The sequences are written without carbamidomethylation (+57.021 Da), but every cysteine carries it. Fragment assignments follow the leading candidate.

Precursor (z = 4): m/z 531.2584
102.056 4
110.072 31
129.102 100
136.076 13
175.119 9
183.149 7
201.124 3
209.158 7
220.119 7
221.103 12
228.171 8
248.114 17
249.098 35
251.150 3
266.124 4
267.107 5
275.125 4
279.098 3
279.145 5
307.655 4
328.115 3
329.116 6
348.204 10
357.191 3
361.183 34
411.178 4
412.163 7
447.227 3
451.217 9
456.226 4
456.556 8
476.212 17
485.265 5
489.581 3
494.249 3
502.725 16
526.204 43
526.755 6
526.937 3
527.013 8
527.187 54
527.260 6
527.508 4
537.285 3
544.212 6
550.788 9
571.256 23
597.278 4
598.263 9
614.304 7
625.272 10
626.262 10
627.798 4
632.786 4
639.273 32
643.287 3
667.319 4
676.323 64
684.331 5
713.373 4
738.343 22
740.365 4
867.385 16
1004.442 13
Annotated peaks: 175.119 is y1 +R, 361.183 is y3 +GE, 476.212 is y4 +D, 639.273 is y5 +Y, 738.343 is y6 +V, 867.385 is y7 +E, 1004.442 is y8 +H, 502.725 is y8²⁺, 571.256 is y9²⁺ +H, 627.798 is y10²⁺ +I, 676.323 is y11²⁺ +P, 451.217 is y11³⁺, 740.365 is y12²⁺ +K, 526.937 is y13³⁺ +V, 266.124 is b2 +QH, 544.212 is b4 +YD, 643.287 is b5 +V, 667.319 is y11-H2O²⁺, 248.114 is b2-H2O, 249.098 is b2-NH3, 411.178 is b3-H2O, 412.163 is b3-NH3, 526.204 is b4-H2O, 527.187 is b4-NH3, 625.272 is b5-H2O, 626.262 is b5-NH3, 550.788 is b9-H2O²⁺, 684.331 is b11-NH3²⁺, 526.755 is p-H2O⁴⁺, 228.171 is int VK, 251.150 is int IH, 267.107 is int HE, 275.125 is int HH, 279.098 is int YD, 348.204 is int PIH, 485.265 is int PIHH, 614.304 is int PIHHE, 713.373 is int PIHHEV, 102.056 is immonium E, 110.072 is immonium H, 136.076 is immonium Y
Proposed peptide: QHYDVKPIHHEVYDGER - near certain, 99%
PTMs: none | Chemical formula: C94H136N28O29 | Monoisotopic mass: 2121.0028 Da | Precursor error: +0.8 ppm | Share of listed intensity explained: 73% | Bond coverage: 13 of 16 | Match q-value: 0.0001 | Observed mass: 2121.004 Da | Order not shown by the fragments: Q1-H2, Y3-D4, G15-E16

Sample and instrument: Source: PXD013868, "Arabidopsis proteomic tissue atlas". Derived from Arabidopsis thaliana. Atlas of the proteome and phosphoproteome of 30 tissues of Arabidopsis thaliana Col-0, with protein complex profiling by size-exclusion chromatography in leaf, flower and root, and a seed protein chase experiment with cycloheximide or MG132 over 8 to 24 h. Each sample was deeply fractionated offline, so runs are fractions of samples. Proteins were digested with trypsin. Instrument: Q Exactive HF, HCD.